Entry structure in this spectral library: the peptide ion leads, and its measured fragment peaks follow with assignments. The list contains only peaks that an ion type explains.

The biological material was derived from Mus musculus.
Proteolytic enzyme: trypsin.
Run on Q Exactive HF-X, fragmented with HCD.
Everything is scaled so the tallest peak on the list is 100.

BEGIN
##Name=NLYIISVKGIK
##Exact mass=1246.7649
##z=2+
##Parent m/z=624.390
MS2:
129.102	32% = y1-H2O
130.086	12% = y1-NH3
136.076	51% = imm. Y
147.113	24% = y1
200.139	100% = a2
228.134	46% = b2
249.159	15% = int(LY-CO)
277.154	13% = int(LY)
391.197	51% = b3
445.312	10% = y4
510.828	10% = y9²⁺
631.411	26% = y6
744.499	45% = y7
857.579	41% = y8
1020.646	33% = y9
END
Estimated confidence: 99%